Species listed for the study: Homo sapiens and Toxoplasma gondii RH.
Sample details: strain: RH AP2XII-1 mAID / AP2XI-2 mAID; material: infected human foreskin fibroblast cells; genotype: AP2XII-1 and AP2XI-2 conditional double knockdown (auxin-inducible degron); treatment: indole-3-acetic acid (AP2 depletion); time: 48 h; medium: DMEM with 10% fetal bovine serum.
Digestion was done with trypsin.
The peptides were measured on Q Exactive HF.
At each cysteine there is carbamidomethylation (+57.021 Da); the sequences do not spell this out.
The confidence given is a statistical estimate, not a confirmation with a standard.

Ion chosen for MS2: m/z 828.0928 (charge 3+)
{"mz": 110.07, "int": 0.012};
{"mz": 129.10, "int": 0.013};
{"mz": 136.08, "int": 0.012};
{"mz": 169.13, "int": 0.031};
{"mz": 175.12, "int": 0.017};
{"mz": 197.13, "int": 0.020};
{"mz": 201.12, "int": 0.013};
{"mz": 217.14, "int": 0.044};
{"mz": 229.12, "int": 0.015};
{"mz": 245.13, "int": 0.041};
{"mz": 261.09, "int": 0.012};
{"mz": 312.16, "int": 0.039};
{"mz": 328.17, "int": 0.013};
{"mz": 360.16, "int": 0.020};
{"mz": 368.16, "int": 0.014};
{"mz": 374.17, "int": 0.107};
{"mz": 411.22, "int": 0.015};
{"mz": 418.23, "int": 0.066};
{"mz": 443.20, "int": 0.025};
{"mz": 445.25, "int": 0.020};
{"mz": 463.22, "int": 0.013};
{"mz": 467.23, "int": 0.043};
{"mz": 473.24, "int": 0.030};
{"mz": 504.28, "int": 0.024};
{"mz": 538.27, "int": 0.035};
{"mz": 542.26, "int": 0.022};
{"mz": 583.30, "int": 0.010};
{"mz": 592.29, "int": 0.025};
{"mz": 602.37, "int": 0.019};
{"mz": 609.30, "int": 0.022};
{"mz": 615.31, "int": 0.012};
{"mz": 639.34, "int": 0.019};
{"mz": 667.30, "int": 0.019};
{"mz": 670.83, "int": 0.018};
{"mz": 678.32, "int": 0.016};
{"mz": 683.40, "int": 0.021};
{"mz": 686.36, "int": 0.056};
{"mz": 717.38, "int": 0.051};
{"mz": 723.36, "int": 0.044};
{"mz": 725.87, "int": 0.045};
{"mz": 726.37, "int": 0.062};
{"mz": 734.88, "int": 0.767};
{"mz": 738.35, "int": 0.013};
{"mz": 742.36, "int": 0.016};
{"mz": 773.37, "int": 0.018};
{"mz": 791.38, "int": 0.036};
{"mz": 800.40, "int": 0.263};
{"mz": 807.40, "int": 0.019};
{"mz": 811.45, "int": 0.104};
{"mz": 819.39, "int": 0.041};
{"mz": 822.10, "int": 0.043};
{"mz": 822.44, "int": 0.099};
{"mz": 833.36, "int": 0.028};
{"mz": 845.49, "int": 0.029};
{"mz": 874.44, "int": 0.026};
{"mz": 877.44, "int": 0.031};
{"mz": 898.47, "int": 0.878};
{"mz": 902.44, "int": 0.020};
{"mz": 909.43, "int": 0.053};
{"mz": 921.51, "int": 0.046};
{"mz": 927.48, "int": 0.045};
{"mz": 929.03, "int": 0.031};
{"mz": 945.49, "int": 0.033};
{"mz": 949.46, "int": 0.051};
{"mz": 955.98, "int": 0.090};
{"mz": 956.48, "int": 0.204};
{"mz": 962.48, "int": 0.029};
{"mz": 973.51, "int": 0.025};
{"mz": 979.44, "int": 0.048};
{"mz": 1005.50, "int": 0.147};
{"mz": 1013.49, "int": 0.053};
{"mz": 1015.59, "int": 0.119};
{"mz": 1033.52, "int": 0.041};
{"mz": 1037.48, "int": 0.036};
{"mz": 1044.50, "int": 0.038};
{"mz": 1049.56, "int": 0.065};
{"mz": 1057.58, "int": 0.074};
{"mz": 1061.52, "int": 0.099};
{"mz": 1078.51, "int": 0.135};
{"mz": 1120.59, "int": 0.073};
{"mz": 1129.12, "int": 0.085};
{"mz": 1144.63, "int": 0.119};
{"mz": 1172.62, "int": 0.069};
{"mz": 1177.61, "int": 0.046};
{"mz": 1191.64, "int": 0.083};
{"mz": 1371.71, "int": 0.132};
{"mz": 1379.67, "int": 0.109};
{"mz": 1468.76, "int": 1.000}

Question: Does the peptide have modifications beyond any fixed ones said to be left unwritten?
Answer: No.

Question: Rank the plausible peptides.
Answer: LMEVVDPVMPPGRPLQMSSPSSK
Confidence: very strong, 99%

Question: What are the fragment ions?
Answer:
- 129.10: y1-H2O
- 169.13: int PV-CO
- 197.13: int PV
- 201.12: int EV-CO
- 217.14: a2
- 229.12: int EV
- 245.13: b2
- 261.09: int ME
- 312.16: int VDP
- 360.16: int MEV
- 374.17: b3
- 411.22: int VVDP
- 418.23: y4
- 445.25: a4
- 473.24: b4
- 592.29: y6
- 686.36: y13 2+
- 725.87: y14-H2O 2+
- 726.37: y14-NH3 2+
- 734.88: y14 2+
- 800.40: y15 2+
- 898.47: y17 2+
- 955.98: y18 2+
- 956.48: y18 2+ isotope
- 1044.50: y10-NH3
- 1371.71: y13
- 1468.76: y14

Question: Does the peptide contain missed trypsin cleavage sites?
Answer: Count: 0.

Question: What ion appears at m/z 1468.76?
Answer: The ion y14 gives the peak at m/z 1468.76; it corresponds to the last 14 residues (PPGRPLQMSSPSSK), charge 1+.